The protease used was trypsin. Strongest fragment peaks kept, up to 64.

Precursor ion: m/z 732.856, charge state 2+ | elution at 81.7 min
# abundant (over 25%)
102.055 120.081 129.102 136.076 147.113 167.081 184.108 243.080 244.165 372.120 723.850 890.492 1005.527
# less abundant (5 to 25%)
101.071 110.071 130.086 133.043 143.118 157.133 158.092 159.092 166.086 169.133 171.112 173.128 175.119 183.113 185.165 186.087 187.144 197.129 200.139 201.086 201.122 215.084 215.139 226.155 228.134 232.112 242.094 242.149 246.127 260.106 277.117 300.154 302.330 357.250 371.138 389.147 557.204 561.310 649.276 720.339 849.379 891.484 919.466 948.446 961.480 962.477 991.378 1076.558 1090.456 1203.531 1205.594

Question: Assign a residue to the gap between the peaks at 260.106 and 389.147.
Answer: Gap of 129.041 observed, consistent with residue mass 129.043 for glutamate (E).

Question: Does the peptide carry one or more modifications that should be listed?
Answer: Negative.

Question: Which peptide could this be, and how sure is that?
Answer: QMEADGTFEVLPK
Match confidence: 0.99

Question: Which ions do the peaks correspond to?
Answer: [(101.071, "a1"), (102.055, "imm(E)"), (120.081, "imm(F)"), (129.102, "y1-H2O"), (130.086, "y1-NH3"), (147.113, "y1"), (201.086, "internal EA"), (226.155, "y2-H2O"), (232.112, "a2"), (242.094, "b2-H2O"), (243.080, "b2-NH3"), (244.165, "y2"), (260.106, "b2"), (277.117, "internal FE"), (357.250, "y3"), (371.138, "b3-H2O"), (372.120, "b3-NH3"), (389.147, "b3"), (557.204, "b5-H2O"), (723.850, "p-H2O 2+"), (890.492, "y8"), (991.378, "b9-H2O"), (1005.527, "y9"), (1076.558, "y10"), (1090.456, "b10-H2O"), (1203.531, "b11-H2O"), (1205.594, "y11")]

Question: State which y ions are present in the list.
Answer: y1, y2, y3, y8, y9, y10 and y11.

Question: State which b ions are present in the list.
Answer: b2 and b3.